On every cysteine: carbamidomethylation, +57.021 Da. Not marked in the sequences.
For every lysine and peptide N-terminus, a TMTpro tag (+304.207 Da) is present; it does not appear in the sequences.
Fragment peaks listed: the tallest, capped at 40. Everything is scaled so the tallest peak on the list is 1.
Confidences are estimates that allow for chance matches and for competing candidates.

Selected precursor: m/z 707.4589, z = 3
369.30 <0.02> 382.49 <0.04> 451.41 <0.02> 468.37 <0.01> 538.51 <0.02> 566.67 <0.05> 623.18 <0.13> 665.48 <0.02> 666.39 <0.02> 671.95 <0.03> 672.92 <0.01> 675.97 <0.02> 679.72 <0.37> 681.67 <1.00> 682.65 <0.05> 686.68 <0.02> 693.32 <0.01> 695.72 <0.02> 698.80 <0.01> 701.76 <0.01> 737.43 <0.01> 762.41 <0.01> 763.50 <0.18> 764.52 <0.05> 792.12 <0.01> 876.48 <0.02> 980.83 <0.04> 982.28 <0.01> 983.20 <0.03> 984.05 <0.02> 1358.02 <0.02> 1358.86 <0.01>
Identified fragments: 538.51 [y2 +SK]; 763.50 [y4 +PQ]; 382.49 [y4^2]; 566.67 [b5^2]; 623.18 [b6^2 +L]; 679.72 [b7^2 +L]; 764.52 [y4 13C]
Assignment: KPTPVLLPQSK (secure)
Mods: only the fixed ones
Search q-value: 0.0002
Precursor neutral mass: 2119.355 Da
Order not shown by the fragments: K1-V5, P8-Q9, S10-K11

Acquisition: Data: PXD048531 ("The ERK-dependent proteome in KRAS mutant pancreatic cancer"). The sample was sourced from Homo sapiens. Experimental condition: material: cultured cells; health: pancreatic ductal adenocarcinoma (KRAS mutant); extract: total peptides (global proteome); multiplexed conditions: SCH772984 1 uM vs vehicle (DMSO), 1 h and 24 h; fraction: 8. The protease used was trypsin. Instrument: Orbitrap Fusion Lumos (fragmentation by CID). Fragment masses are of low resolution, good to about 0.5 m/z.